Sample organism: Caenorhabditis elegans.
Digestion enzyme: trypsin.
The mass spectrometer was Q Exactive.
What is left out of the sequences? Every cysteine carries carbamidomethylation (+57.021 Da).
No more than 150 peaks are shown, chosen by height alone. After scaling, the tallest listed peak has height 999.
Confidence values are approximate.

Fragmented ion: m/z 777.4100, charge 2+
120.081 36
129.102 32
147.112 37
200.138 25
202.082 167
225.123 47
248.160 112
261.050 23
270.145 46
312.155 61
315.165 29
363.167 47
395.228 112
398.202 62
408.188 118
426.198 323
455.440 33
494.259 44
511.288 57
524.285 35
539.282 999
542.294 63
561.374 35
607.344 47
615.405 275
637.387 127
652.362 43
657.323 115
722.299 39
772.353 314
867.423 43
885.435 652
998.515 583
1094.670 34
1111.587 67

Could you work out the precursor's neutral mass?
In daltons, 1552.805, from (m/z − 1.00728) × 2.

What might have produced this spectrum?
QLSNLLLDDFFTK (0.99)

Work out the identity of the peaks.
imm. F: 120.081
y1-H2O: 129.102
y1: 147.112
SN internal: 202.082
b2-NH3: 225.123
y2: 248.160
b3-NH3: 312.155
LSN internal: 315.165
y3: 395.228
b4-NH3: 426.198
y4-H2O: 524.285
b5-NH3: 539.282
y4: 542.294
b6-NH3: 652.362
y5: 657.323
y6: 772.353
y7-H2O: 867.423
y7: 885.435
y8: 998.515
y9: 1111.587

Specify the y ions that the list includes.
y1, y2, y3, y4, y5, y6, y7, y8 and y9.

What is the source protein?
6-phosphogluconate dehydrogenase, decarboxylating (T25B9.9, Q17761), residues 386 to 398.

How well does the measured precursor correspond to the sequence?
Error -5.3 ppm vs. calculated m/z 777.4141.